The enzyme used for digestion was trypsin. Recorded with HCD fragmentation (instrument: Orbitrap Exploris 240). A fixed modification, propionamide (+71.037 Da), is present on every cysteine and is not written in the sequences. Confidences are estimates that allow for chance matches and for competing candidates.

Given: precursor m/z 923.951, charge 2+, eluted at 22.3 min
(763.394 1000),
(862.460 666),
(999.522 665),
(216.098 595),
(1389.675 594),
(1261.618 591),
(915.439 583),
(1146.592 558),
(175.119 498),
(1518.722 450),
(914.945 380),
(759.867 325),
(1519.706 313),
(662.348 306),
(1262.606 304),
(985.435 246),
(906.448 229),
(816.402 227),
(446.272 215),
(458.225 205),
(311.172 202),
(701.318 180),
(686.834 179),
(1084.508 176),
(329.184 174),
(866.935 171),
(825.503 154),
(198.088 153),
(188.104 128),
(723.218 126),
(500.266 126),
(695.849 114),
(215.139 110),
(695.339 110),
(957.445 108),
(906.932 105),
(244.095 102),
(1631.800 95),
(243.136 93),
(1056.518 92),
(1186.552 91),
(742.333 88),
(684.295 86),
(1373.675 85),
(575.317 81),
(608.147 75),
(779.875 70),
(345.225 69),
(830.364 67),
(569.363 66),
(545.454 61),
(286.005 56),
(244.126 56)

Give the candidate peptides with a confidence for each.
NTLEQDFHVTSETAVR
Conf.: high, 99%

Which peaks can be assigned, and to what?
| m/z | ion |
|---|---|
| 175.119 | y1+ |
| 345.225 | y3+ |
| 446.272 | y4+ |
| 575.317 | y5+ |
| 662.348 | y6+ |
| 763.394 | y7+ |
| 862.460 | y8+ |
| 999.522 | y9+ |
| 500.266 | y9++ |
| 1146.592 | y10+ |
| 1261.618 | y11+ |
| 1389.675 | y12+ |
| 695.339 | y12++ |
| 1518.722 | y13+ |
| 759.867 | y13++ |
| 1631.800 | y14+ |
| 816.402 | y14++ |
| 866.935 | y15++ |
| 216.098 | b2+ |
| 329.184 | b3+ |
| 458.225 | b4+ |
| 701.318 | b6+ |
| 985.435 | b8+ |
| 1084.508 | b9+ |
| 686.834 | y12-NH3++ |
| 198.088 | b2-H2O+ |
| 311.172 | b3-H2O+ |
| 830.364 | b7-H2O+ |
| 188.104 | a2+ |
| 957.445 | a8+ |
| 1056.518 | a9+ |
| 914.945 | p-H2O++ |
| 915.439 | p-NH3++ |
| 215.139 | internal-TL |
| 243.136 | internal-LE |
| 244.095 | internal-QD |